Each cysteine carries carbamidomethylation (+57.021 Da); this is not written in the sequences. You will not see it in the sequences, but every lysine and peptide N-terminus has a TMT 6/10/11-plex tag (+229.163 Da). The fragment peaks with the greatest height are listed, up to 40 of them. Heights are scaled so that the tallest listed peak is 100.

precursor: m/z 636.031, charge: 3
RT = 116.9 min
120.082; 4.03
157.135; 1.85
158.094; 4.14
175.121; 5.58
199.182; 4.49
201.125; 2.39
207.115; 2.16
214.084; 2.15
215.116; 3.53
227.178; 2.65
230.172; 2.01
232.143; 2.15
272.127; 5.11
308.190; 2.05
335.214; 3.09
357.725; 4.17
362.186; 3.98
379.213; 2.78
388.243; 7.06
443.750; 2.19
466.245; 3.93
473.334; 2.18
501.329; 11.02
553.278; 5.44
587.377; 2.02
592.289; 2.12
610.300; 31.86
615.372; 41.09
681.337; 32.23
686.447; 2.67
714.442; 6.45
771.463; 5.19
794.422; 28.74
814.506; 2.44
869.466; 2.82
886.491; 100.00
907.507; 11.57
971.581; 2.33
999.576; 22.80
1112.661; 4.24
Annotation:
175.121  y1 +R
232.143  y2 +G
379.213  y3 +F
466.245  y4 +S
553.278  y5 +S
610.300  y6 +G
681.337  y7 +A
794.422  y8 +L
907.507  y9 +I
388.243  b2 +GT
501.329  b3 +L
615.372  b4 +N
714.442  b5 +V
771.463  b6 +G
886.491  b7 +D
999.576  b8 +I
1112.661  b9 +I
158.094  y1-NH3
215.116  y2-NH3
362.186  y3-NH3
592.289  y6-H2O
869.466  b7-NH3
473.334  a3
587.377  a4
686.447  a5
971.581  a8
199.182  int. II-CO
227.178  int. II
272.127  int. VGD
120.082  Imm-F
230.172  intact tag
Candidate: GTLNVGDIILAGSSFGR [0.99]
PTMs: only the fixed ones
Chemical formula: C81[13C]4H141N22[15N]O26
Intensity explained: 94%
Bond coverage: 15 of 16
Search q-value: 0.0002
Stretches of unproven order: G1-T2

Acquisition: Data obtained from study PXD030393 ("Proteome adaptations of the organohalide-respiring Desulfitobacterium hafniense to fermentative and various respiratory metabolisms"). Organism of origin: Desulfitobacterium hafniense DCB-2. Conditions of this sample: strain: DCB-2; material: cells; extract: OFF-Gel peptide fraction; fraction: 07. Proteins were subjected to digestion with trypsin. Instrument used: Orbitrap Fusion Lumos. Fragmentation used: HCD.